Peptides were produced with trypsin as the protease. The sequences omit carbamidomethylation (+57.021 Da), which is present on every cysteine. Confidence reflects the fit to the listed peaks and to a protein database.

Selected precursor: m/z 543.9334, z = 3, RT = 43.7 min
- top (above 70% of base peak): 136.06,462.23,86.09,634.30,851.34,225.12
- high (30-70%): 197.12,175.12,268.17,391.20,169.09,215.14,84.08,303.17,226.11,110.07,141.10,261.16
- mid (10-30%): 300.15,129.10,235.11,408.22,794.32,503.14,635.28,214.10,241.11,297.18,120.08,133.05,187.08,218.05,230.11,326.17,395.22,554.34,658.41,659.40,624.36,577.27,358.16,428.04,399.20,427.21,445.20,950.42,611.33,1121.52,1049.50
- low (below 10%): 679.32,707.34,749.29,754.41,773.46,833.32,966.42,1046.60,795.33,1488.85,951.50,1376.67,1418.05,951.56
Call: ELGIPAVVGCGDATDR, 99%
Theoretical neutral mass: 1628.7828 Da
Mass error: -2.7 ppm
Bonds covered: 10 of 15
What each peak is: imm(L/I) at 86.09; imm(C(cam)) at 133.05; y1 at 175.12; a2 at 215.14; b2-H2O at 225.12; internal-GIP at 268.17; b3 at 300.15; y3 at 391.20; b4-H2O at 395.22; y4-NH3 at 445.20; y4 at 462.23; y5 at 577.27; y6 at 634.30; y7 at 794.32; y7 iso1 at 795.33; y8-H2O at 833.32; y8 at 851.34; y9 at 950.42; y10 at 1049.50